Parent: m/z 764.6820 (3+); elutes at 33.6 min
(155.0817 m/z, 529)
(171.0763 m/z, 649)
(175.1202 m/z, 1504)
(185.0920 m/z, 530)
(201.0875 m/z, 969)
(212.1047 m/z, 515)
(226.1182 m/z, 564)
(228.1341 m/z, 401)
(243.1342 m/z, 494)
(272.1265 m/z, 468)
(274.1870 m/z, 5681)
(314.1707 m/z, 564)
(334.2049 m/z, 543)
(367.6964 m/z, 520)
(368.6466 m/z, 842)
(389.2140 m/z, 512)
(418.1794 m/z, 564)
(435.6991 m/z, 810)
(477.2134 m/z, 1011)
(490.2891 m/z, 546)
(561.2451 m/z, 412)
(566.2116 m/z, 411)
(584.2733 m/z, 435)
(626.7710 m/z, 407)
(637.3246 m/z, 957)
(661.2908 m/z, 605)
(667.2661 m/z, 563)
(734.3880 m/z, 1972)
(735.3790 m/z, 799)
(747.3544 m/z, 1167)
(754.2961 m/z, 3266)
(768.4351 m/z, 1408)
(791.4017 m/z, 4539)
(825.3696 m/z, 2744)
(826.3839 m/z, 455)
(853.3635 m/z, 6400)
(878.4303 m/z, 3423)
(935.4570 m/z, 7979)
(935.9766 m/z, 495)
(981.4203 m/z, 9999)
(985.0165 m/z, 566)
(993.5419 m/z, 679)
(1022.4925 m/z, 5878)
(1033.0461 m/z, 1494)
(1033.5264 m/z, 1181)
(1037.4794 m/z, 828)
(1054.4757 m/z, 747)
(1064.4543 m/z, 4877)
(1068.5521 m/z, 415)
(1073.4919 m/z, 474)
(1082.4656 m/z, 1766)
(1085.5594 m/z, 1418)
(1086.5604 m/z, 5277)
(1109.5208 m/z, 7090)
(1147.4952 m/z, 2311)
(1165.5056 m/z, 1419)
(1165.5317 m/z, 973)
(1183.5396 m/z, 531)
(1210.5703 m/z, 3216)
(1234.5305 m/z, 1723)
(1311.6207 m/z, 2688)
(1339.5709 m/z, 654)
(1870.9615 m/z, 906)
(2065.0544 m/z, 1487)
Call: C[+39.9949]ERHTSVQTTSSGSGPFTDVR [70%] or anything else [30%]
Ions assigned: 155.0817 -> int(GP) | 175.1202 -> y1+ | 228.1341 -> int(VQ) | 274.1870 -> y2+ | 367.6964 -> y6++ | 368.6466 -> b6-H2O++ | 389.2140 -> y3+ | 418.1794 -> b7-H2O++ | 566.2116 -> b4+ | 626.7710 -> b11-H2O++ | 637.3246 -> y5+ | 667.2661 -> b5+ | 734.3880 -> y6+ | 754.2961 -> b6+ | 791.4017 -> y7+ | 825.3696 -> a7+ | 853.3635 -> b7+ | 878.4303 -> y8+ | 935.4570 -> y9+ | 981.4203 -> b8+ | 1022.4925 -> y10+ | 1054.4757 -> a9+ | 1064.4543 -> b9-H2O+ | 1082.4656 -> b9+ | 1109.5208 -> y11+ | 1165.5056 -> b10-H2O+ | 1210.5703 -> y12+ | 1311.6207 -> y13+ | 1339.5709 -> b12-H2O+

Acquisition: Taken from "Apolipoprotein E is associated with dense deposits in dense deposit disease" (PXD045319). The sample under study is from Homo sapiens. Conditions of this sample: material: laser-microdissected glomeruli (FFPE kidney biopsy); clinical group: C3 glomerulonephritis. Proteins were digested with trypsin.